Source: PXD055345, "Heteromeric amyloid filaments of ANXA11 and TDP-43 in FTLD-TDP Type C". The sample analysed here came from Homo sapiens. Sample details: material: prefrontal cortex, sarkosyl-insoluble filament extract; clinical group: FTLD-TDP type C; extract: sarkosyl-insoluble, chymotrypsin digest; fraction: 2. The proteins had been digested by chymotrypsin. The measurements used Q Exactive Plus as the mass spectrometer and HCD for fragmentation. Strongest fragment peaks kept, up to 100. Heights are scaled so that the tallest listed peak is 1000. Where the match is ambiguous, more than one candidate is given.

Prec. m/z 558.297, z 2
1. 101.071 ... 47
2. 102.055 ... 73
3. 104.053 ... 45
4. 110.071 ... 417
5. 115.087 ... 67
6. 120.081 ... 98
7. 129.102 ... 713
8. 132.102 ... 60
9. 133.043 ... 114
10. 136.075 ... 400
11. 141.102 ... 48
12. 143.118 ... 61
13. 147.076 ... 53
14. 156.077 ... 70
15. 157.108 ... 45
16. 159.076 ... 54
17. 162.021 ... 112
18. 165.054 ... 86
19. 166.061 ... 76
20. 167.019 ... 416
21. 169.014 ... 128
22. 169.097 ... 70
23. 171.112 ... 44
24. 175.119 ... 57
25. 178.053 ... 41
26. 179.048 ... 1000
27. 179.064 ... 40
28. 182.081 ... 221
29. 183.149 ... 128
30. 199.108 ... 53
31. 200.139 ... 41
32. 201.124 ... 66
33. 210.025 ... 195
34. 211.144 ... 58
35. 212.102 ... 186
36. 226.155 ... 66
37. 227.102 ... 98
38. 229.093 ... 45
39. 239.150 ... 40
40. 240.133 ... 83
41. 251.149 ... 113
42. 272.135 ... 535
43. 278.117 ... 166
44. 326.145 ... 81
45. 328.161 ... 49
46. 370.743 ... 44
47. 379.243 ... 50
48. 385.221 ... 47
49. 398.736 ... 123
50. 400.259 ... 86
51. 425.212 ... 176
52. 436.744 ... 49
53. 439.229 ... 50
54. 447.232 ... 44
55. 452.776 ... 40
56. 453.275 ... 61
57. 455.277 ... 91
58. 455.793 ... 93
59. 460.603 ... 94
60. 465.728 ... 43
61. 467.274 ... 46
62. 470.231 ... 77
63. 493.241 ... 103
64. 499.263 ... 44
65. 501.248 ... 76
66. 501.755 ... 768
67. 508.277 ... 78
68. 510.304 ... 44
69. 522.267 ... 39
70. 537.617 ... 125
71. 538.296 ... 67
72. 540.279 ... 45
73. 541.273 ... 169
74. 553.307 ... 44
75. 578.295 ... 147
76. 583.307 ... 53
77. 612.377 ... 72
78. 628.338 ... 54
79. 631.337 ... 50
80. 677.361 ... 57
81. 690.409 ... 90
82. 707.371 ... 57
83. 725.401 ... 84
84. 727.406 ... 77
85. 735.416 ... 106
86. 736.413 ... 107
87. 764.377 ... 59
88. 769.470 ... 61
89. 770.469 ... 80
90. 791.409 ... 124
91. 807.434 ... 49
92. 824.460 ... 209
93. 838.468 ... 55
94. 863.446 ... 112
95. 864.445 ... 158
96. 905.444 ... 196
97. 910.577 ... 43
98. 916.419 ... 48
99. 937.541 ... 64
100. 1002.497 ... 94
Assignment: IPNNVKTAVC[Carbamidomethyl]
Assignment confidence: about even, 50%
Next best: LPNNVKTAVC[Carbamidomethyl] - about even, 50%
Measured neutral mass: 1114.579 Da
Ion assignments (top candidate): 133.043 -> imm. C(cam); 179.048 -> y1; 183.149 -> a2; 211.144 -> b2; 278.117 -> y2; 326.145 -> int PNN; 328.161 -> int NNV; 425.212 -> int PNNV; 439.229 -> b4; 493.241 -> y9-NH3(2+); 501.755 -> y9(2+); 510.304 -> a5; 538.296 -> b5; 553.307 -> int PNNVK; 578.295 -> y5; 677.361 -> y6; 791.409 -> y7; 838.468 -> b8; 905.444 -> y8; 937.541 -> b9; 1002.497 -> y9